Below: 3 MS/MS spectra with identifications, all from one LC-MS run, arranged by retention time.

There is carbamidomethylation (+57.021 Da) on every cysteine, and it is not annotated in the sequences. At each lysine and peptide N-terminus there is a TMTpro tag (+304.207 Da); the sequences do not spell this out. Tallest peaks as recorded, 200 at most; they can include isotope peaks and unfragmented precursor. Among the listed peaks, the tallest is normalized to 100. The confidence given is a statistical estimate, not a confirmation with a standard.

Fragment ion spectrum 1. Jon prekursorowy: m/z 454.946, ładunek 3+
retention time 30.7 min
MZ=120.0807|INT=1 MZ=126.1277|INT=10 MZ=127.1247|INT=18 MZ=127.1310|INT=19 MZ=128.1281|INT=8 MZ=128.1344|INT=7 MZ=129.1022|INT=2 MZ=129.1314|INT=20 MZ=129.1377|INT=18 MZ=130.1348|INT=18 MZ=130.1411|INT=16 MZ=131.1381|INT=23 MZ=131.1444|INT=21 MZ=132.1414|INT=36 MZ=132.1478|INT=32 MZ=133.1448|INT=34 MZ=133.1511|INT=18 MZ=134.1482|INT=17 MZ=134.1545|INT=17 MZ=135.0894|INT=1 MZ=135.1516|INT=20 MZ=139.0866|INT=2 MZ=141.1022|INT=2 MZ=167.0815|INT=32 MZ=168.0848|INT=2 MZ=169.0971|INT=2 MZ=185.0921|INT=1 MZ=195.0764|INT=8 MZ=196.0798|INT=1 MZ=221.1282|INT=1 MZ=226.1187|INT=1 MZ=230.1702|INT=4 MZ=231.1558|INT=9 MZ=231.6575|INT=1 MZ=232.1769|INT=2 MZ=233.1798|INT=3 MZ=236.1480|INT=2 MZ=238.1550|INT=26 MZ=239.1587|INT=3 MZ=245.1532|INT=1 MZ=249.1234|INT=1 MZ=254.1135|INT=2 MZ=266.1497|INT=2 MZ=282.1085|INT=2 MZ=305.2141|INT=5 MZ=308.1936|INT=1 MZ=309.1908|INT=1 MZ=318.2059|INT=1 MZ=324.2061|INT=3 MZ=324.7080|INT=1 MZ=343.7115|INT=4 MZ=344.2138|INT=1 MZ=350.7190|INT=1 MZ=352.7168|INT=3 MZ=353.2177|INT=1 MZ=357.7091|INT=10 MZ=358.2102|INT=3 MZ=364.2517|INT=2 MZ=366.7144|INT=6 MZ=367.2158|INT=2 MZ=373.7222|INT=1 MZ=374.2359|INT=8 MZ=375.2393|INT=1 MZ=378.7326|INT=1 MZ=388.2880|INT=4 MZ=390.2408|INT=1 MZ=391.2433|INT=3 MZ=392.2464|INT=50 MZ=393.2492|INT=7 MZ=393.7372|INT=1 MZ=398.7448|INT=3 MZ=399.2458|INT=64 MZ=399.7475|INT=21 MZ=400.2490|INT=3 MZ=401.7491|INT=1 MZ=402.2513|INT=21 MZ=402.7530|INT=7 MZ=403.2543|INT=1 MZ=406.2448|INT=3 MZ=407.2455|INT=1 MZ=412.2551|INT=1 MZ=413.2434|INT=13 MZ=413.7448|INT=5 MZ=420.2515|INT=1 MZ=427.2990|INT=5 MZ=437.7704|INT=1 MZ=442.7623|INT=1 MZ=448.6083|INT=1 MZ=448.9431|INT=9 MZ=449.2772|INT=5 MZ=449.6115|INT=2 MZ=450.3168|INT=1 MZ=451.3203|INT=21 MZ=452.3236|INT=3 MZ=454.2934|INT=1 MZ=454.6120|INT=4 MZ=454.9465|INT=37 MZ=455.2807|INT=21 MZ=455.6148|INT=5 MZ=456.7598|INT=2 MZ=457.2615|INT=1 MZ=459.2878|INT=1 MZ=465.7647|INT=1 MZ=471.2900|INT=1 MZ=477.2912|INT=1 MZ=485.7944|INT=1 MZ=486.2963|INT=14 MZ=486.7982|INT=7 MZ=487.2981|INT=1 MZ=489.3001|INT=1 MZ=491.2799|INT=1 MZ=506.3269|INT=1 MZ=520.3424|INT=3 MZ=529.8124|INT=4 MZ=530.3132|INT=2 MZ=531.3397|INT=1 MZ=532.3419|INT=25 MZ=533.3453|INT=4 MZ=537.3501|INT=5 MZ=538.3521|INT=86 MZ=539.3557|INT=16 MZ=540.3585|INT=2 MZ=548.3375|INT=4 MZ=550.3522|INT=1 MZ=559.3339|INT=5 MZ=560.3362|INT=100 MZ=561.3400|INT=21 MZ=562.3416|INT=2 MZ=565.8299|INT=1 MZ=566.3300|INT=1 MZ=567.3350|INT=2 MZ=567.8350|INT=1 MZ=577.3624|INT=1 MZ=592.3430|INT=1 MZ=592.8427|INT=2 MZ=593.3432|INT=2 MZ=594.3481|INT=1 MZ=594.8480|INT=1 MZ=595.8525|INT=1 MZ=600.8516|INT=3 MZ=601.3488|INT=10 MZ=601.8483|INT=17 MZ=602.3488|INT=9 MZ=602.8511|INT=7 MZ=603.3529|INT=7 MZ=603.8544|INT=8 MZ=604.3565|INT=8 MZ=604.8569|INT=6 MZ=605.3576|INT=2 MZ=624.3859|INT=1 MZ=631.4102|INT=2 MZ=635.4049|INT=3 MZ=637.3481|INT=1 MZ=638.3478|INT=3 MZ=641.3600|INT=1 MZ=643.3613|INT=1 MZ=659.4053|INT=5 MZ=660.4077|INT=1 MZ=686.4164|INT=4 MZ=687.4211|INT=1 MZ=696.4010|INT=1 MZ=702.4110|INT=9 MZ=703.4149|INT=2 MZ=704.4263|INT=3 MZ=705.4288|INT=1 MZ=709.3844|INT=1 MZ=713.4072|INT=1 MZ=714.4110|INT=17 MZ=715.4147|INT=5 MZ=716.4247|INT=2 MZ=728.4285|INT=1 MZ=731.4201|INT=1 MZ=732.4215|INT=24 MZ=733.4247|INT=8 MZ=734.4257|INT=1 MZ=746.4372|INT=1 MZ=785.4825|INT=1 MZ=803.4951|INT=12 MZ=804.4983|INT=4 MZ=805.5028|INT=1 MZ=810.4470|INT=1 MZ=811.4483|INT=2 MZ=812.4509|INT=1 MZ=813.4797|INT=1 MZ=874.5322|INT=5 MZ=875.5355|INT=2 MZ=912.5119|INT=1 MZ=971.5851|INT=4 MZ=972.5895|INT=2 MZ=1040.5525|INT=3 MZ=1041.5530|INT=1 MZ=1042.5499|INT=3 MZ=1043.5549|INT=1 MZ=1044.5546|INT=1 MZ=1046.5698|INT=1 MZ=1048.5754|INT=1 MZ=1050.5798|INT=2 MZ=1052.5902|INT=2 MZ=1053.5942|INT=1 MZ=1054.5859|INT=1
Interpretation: SPAVS(-h2o)PSK
Match probability: 0.90
Explained intensity: 67% | Organism: Mus musculus
Fragment ions: 126.13 [tag reporter], 127.12 [tag reporter], 127.13 [tag reporter], 128.13 [tag reporter], 128.13 [tag reporter], 129.13 [tag reporter], 129.14 [tag reporter], 130.13 [tag reporter], 130.14 [tag reporter], 131.14 [tag reporter], 131.14 [tag reporter], 132.14 [tag reporter], 132.15 [tag reporter], 133.14 [tag reporter], 133.15 [tag reporter], 134.15 [tag reporter], 134.15 [tag reporter], 135.15 [tag reporter], 139.09 [S(-h2o)P-CO internal], 141.10 [PA-CO internal], 167.08 [S(-h2o)P internal], 168.08 [S(-h2o)P internal+i], 169.10 [PA internal], 185.09 [PS internal], 254.11 [S(-h2o)PS internal], 266.15 [VS(-h2o)P internal], 305.21 [intact tag], 318.21 [y3^2], 343.71 [y4-H2O^2], 344.21 [y4-H2O^2+i], 352.72 [y4^2], 353.22 [y4^2+i], 364.25 [a1], 392.25 [b1], 393.25 [b1+i], 393.74 [y5-NH3^2], 402.25 [y5^2], 402.75 [y5^2+i], 403.25 [y5^2+2i], 437.77 [y6^2], 448.94 [parent-H2O^3], 449.28 [parent-H2O^3+i], 449.61 [parent-H2O^3+2i], 451.32 [y1], 452.32 [y1+i], 454.95 [parent^3], 455.28 [parent^3+i], 455.61 [parent^3+2i], 471.29 [b2-H2O], 477.29 [y7-H2O^2], 486.30 [y7^2], 486.80 [y7^2+i], 487.30 [y7^2+2i], 489.30 [b2], 520.34 [y2-H2O], 532.34 [a3], 533.35 [a3+i], 538.35 [y2], 539.36 [y2+i], 540.36 [y2+2i], 560.34 [b3], 561.34 [b3+i], 562.34 [b3+2i], 631.41 [a4], 635.40 [y3], 659.41 [b4], 660.41 [b4+i], 686.42 [y4-H2O], 687.42 [y4-H2O+i], 704.43 [y4], 705.43 [y4+i], 728.43 [b5], 785.48 [y5-H2O], 803.50 [y5], 804.50 [y5+i], 805.50 [y5+2i], 874.53 [y6], 875.54 [y6+i], 912.51 [b7], 971.59 [y7], 972.59 [y7+i]

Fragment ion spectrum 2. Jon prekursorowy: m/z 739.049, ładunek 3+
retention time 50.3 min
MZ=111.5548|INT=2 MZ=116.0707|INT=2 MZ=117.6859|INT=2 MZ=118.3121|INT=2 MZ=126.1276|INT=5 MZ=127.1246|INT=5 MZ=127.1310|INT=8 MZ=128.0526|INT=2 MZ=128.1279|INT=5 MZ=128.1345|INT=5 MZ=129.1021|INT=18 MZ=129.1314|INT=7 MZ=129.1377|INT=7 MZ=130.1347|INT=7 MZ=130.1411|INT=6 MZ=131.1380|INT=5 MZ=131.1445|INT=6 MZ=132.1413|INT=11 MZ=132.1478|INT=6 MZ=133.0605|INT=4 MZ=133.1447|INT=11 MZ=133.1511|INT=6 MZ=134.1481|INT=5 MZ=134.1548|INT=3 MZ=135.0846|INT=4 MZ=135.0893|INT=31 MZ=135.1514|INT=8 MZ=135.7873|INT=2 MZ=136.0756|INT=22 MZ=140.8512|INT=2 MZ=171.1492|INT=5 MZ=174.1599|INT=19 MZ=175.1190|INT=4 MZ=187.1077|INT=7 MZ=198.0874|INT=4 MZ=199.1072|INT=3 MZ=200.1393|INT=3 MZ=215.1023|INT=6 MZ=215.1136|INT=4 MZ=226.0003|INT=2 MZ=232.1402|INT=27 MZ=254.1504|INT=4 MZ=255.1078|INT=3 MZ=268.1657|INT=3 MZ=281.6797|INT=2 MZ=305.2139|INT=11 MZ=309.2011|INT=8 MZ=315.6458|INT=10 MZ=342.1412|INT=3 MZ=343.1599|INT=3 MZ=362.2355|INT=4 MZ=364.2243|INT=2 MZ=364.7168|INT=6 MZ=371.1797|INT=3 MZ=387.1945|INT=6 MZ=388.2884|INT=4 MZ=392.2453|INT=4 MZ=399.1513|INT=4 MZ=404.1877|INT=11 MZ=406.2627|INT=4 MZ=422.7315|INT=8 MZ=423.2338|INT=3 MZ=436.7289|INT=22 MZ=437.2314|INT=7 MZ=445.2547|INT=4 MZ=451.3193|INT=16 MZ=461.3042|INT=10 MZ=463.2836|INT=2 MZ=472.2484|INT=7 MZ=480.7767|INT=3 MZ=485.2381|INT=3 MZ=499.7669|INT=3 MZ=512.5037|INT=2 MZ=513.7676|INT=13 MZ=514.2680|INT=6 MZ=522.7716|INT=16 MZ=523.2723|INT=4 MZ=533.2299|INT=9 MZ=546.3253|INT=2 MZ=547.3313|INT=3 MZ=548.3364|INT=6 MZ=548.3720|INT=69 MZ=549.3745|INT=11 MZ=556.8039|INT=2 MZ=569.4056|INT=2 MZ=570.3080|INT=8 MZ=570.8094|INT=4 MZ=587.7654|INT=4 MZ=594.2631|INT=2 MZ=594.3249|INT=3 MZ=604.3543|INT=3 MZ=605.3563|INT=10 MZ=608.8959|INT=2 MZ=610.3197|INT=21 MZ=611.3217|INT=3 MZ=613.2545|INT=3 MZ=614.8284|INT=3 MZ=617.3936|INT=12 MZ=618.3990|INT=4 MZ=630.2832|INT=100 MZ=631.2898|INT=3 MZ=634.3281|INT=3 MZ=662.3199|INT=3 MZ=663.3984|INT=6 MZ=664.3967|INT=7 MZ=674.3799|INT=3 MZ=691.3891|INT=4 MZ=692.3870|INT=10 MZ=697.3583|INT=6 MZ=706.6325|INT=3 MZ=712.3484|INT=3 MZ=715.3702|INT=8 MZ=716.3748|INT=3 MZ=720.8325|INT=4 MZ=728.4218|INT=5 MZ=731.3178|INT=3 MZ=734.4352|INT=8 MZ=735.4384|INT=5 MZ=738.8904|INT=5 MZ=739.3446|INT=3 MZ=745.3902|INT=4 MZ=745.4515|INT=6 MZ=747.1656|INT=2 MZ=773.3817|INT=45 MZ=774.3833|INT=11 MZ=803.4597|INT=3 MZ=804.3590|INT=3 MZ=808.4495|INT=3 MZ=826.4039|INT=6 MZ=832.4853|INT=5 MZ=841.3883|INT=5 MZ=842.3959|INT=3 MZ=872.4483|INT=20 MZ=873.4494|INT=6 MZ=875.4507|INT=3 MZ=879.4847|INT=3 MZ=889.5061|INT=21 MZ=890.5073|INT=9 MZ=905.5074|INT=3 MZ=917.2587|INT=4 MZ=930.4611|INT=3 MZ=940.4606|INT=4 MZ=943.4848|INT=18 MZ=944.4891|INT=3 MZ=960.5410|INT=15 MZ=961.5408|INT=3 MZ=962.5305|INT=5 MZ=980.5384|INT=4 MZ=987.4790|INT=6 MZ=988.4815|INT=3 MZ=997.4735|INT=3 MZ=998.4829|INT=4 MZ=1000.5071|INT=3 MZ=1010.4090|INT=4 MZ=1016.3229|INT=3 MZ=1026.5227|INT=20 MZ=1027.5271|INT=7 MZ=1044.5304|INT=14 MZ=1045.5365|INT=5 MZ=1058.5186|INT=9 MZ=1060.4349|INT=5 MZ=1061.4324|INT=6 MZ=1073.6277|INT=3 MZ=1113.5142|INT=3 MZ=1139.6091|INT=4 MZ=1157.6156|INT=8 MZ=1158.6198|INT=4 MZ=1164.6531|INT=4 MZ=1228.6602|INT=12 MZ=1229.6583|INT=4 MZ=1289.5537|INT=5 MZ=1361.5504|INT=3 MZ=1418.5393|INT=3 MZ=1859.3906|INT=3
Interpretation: TGM(ox)YVATLAGSQS(ph)PK
Match probability: 0.99
Explained intensity: 48% | Organism: Mus musculus
Fragment ions: 126.13 [tag reporter], 127.12 [tag reporter], 127.13 [tag reporter], 128.13 [tag reporter], 128.13 [tag reporter], 129.13 [tag reporter], 129.14 [tag reporter], 130.13 [tag reporter], 130.14 [tag reporter], 131.14 [tag reporter], 131.14 [tag reporter], 132.14 [tag reporter], 132.15 [tag reporter], 133.14 [tag reporter], 133.15 [tag reporter], 134.15 [tag reporter], 134.15 [tag reporter], 135.15 [tag reporter], 136.08 [imm. Y], 305.21 [intact tag], 309.20 [y3-H3PO4^2], 406.26 [b1], 445.25 [y6-H3PO4^2], 451.32 [y1], 463.28 [b2], 480.78 [y7-H3PO4^2], 485.24 [y6-H2O^2], 548.37 [y2], 549.37 [y2+i], 610.32 [b3], 611.32 [b3+i], 617.39 [y3-H3PO4], 618.40 [y3-H3PO4+i], 697.36 [y3-H2O], 715.37 [y3], 716.37 [y3+i], 745.39 [a4], 745.45 [y4-H3PO4], 773.38 [b4], 774.38 [b4+i], 808.45 [b5-CH4SO], 826.40 [y4-NH3], 832.49 [y5-H3PO4], 872.45 [b5], 873.45 [b5+i], 879.48 [b6-CH4SO], 889.51 [y6-H3PO4], 890.51 [y6-H3PO4+i], 930.46 [y5], 943.48 [b6], 944.49 [b6+i], 960.54 [y7-H3PO4], 961.54 [y7-H3PO4+i], 980.54 [b7-CH4SO], 987.48 [y6], 988.48 [y6+i], 1026.52 [b7-H2O], 1027.53 [b7-H2O+i], 1044.53 [b7], 1045.54 [b7+i], 1058.52 [y7], 1073.63 [y8-H3PO4], 1139.61 [b8-H2O], 1157.62 [b8], 1158.62 [b8+i], 1164.65 [b9-CH4SO], 1228.66 [b9], 1229.66 [b9+i]

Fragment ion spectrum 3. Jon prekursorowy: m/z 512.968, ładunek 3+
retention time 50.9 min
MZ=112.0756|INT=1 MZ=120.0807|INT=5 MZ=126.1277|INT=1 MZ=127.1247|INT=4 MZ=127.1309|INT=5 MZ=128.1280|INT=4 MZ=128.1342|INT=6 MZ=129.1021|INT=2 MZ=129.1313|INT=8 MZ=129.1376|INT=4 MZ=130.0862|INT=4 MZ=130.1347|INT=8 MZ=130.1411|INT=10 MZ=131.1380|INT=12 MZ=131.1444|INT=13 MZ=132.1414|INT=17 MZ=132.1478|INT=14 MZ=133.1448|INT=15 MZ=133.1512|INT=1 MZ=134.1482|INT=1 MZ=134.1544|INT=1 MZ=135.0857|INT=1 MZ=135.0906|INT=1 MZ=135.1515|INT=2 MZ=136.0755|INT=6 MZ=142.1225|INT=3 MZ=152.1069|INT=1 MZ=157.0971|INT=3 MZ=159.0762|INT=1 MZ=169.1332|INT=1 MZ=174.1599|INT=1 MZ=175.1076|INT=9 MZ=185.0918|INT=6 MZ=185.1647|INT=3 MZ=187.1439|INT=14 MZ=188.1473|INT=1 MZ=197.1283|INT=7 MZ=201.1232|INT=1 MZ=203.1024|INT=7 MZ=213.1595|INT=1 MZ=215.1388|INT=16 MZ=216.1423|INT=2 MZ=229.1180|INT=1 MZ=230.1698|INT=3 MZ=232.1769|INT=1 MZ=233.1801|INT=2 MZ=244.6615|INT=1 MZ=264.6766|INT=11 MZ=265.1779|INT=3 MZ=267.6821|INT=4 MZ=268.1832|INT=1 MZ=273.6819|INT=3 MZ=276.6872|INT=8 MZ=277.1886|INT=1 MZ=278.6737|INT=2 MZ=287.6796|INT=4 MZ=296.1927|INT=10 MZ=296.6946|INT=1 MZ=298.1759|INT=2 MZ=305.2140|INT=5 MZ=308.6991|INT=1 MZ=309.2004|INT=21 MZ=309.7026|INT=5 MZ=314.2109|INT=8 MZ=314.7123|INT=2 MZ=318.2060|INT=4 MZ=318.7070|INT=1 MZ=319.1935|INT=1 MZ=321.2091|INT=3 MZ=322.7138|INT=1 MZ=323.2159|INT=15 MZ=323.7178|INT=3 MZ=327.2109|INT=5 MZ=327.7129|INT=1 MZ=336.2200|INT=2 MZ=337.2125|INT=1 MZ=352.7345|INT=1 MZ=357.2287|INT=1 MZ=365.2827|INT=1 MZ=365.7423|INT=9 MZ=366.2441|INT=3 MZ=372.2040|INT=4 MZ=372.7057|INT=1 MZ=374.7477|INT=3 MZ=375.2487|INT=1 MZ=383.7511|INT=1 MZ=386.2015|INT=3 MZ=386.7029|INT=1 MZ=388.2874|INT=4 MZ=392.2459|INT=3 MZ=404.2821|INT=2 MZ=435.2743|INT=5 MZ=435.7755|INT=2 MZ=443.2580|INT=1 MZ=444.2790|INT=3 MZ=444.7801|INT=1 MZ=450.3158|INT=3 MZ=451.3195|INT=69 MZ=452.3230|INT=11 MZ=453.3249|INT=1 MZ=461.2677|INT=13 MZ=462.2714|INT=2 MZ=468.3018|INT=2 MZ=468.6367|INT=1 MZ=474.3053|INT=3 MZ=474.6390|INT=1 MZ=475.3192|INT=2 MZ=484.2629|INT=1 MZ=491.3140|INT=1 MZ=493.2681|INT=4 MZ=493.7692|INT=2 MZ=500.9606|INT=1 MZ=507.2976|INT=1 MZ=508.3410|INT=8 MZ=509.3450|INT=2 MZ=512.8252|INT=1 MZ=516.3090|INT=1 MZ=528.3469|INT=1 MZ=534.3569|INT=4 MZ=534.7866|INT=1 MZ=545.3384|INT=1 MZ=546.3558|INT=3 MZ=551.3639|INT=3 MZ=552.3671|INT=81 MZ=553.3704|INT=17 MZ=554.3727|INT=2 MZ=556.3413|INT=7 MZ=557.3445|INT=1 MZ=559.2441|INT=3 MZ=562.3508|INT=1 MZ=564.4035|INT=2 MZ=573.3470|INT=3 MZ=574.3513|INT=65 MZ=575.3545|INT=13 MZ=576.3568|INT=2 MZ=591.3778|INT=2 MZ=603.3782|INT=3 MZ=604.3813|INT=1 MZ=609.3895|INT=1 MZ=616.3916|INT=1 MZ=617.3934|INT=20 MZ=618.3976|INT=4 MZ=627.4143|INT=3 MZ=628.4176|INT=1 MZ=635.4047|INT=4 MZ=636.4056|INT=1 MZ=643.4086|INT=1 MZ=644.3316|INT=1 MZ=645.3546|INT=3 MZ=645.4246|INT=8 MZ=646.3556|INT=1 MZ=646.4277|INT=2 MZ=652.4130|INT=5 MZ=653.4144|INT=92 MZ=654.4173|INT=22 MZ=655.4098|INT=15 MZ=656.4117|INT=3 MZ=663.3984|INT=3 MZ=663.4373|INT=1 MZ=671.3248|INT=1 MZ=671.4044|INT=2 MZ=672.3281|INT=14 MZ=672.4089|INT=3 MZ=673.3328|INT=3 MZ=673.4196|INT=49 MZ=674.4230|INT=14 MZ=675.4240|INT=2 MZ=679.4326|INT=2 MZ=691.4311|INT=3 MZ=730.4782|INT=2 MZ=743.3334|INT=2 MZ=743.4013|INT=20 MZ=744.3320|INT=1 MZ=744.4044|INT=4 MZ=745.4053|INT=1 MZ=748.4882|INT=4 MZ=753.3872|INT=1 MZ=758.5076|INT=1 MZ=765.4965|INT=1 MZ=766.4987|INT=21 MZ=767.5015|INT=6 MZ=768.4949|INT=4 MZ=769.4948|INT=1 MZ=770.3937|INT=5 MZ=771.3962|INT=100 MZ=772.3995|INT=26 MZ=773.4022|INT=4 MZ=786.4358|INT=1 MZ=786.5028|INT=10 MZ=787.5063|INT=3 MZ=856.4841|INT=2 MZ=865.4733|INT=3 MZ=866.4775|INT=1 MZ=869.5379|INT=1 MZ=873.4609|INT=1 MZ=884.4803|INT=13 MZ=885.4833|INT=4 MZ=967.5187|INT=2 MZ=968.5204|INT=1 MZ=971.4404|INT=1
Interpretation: SS(ph)LVITTK
Match probability: 0.98
Explained intensity: 73%
Fragment ions: 126.13 [tag reporter], 127.12 [tag reporter], 127.13 [tag reporter], 128.13 [tag reporter], 128.13 [tag reporter], 129.13 [tag reporter], 129.14 [tag reporter], 130.13 [tag reporter], 130.14 [tag reporter], 131.14 [tag reporter], 131.14 [tag reporter], 132.14 [tag reporter], 132.15 [tag reporter], 133.14 [tag reporter], 133.15 [tag reporter], 134.15 [tag reporter], 134.15 [tag reporter], 135.15 [tag reporter], 175.11 [TT-CO internal], 185.09 [TT-H2O internal], 185.16 [LV-CO internal], 187.14 [IT-CO internal], 188.15 [IT-CO internal+i], 197.13 [IT-H2O internal], 203.10 [TT internal], 213.16 [LV internal], 215.14 [IT internal], 216.14 [IT internal+i], 267.68 [y2-H2O^2], 268.18 [y2-H2O^2+i], 276.69 [y2^2], 277.19 [y2^2+i], 305.21 [intact tag], 318.21 [y3-H2O^2], 318.71 [y3-H2O^2+i], 327.21 [y3^2], 327.71 [y3^2+i], 374.75 [y4-H2O^2], 375.25 [y4-H2O^2+i], 383.75 [y4^2], 392.25 [b1], 451.32 [y1], 452.32 [y1+i], 453.32 [y1+2i], 461.27 [b2-H3PO4], 462.27 [b2-H3PO4+i], 534.36 [y2-H2O], 552.37 [y2], 553.37 [y2+i], 554.37 [y2+2i], 559.24 [b2], 574.35 [b3-H3PO4], 575.35 [b3-H3PO4+i], 576.36 [b3-H3PO4+2i], 635.40 [y3-H2O], 636.41 [y3-H2O+i], 644.33 [a3], 653.41 [y3], 654.42 [y3+i], 672.33 [b3], 673.33 [b3+i], 673.42 [b4-H3PO4], 674.42 [b4-H3PO4+i], 675.42 [b4-H3PO4+2i], 743.40 [a4], 744.40 [a4+i], 745.41 [a4+2i], 748.49 [y4-H2O], 753.39 [b4-H2O], 766.50 [y4], 767.50 [y4+i], 771.40 [b4], 772.40 [b4+i], 773.40 [b4+2i], 786.50 [b5-H3PO4], 787.51 [b5-H3PO4+i], 856.48 [a5], 884.48 [b5], 885.48 [b5+i], 967.52 [b6-H2O], 968.52 [b6-H2O+i]

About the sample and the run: The sample originates from Mus musculus. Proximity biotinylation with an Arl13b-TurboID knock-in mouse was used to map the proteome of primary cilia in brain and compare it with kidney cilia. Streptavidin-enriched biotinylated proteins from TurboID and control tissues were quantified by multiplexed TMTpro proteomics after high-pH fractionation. Sample conditions: extract: streptavidin-enriched biotinylated proteins. The digest was prepared with trypsin. Precursors were fragmented using HCD.